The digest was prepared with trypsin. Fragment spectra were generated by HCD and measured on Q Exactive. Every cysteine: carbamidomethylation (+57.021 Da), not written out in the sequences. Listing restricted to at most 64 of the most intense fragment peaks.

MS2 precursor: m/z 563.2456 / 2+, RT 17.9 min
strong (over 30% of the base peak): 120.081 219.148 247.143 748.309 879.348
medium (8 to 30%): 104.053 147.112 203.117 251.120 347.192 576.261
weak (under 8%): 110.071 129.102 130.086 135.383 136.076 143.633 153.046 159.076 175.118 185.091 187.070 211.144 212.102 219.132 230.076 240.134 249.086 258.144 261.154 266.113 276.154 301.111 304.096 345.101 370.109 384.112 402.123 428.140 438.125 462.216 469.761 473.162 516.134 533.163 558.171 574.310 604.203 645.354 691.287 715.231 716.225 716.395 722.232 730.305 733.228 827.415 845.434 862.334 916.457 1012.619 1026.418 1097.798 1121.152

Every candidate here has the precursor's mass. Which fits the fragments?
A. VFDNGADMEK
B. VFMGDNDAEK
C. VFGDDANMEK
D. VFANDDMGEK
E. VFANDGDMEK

The peptide is VFMGDNDAEK (B). b and y ions with a match: 5 for A, 10 for B, 5 for C, 5 for D and 5 for E.

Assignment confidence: 0.99
Identified fragments: y1 (147.11); y2 (276.15); y3 (347.19); y4 (462.22); y5 (576.26); y6 (691.29); y7 (748.31); y8 (879.35); y9 (1026.42); b2 (247.14); y1-H2O (129.10); y1-NH3 (130.09); y2-H2O (258.14); y7-H2O (730.31); a2 (219.15); DA-CO internal (159.08); DA internal (187.07); DN internal (230.08); NDA internal (301.11); MGD internal (304.10); DND internal (345.10); GDND internal (402.12); immonium M (104.05); immonium F (120.08)